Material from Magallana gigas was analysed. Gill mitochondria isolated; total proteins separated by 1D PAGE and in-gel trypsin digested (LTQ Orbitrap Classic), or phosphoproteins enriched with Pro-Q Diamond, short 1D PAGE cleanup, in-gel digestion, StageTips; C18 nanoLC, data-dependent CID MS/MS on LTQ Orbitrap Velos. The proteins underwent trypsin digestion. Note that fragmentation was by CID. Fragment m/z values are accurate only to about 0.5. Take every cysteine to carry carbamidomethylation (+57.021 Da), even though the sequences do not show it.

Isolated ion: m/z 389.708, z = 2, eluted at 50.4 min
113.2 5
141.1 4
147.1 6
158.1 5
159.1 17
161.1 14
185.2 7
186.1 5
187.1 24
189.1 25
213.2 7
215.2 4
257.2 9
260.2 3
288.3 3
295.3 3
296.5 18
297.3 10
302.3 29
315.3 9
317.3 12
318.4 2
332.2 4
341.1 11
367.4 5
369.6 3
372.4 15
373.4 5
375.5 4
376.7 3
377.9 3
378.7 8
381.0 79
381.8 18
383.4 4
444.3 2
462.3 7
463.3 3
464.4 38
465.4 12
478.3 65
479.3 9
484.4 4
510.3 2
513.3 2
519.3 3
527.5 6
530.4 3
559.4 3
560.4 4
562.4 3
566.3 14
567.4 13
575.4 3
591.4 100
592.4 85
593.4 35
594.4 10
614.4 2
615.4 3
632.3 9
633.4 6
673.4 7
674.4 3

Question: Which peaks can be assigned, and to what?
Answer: 147.1 y1 | 159.1 a2 | 187.1 b2 | 315.3 b3 | 317.3 y3 | 381.0 p-H2O^2+ | 444.3 b4-H2O | 462.3 b4 | 463.3 b4 isotope | 464.4 y4 | 465.4 y4 isotope | 519.3 b5 | 575.4 y5-NH3 | 592.4 y5 | 593.4 y5 isotope | 614.4 b6-H2O | 615.4 b6-NH3 | 632.3 b6

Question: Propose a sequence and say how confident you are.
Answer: DAQFGLK 99%

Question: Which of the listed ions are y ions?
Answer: y1, y3, y4 and y5.